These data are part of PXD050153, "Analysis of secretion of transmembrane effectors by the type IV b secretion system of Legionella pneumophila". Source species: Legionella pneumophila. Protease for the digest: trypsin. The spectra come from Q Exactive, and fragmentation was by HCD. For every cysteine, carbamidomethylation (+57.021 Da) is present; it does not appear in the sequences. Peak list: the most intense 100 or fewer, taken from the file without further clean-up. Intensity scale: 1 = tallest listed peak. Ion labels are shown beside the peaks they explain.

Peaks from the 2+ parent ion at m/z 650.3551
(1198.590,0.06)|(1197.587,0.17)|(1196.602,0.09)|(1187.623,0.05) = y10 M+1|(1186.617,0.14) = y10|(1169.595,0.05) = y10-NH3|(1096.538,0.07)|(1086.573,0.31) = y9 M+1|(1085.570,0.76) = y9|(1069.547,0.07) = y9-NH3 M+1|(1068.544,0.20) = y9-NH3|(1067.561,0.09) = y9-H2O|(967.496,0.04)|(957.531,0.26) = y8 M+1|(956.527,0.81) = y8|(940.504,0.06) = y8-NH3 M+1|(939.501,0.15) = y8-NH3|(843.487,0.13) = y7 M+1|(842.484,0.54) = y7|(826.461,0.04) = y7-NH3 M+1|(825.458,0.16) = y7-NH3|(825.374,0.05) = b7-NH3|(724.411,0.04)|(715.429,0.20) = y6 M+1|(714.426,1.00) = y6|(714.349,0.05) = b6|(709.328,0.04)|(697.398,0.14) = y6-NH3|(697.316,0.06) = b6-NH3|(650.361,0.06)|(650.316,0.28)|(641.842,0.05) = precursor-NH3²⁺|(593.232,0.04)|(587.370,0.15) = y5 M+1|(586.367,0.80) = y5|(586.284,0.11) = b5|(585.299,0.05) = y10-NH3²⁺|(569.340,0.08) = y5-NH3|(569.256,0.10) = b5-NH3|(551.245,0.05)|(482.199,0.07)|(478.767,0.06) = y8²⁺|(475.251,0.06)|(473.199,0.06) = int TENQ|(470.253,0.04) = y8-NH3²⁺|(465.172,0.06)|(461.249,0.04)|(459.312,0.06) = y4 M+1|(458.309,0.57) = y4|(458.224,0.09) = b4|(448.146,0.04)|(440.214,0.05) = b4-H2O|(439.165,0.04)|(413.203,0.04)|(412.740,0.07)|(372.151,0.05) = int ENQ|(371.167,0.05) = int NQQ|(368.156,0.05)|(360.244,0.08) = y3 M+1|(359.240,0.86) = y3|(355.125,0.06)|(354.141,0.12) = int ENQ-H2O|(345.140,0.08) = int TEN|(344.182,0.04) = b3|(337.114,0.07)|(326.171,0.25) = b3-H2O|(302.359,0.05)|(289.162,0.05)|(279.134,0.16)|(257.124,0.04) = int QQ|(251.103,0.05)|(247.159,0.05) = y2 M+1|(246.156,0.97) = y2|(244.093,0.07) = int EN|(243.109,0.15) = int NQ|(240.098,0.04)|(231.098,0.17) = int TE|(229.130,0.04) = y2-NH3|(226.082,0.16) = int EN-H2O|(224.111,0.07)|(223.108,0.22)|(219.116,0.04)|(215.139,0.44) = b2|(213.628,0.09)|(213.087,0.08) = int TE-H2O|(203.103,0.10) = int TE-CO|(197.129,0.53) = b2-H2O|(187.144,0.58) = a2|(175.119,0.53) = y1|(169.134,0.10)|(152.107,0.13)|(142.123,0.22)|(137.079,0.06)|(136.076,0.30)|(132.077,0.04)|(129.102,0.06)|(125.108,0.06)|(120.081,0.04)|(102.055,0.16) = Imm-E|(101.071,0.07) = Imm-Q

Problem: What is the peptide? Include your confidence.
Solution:
1) LTENQQQVIAR | 99%

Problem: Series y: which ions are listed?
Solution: y1, y2, y3, y4, y5, y6, y7, y8, y9 and y10.

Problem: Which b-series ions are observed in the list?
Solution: b2, b3, b4, b5 and b6.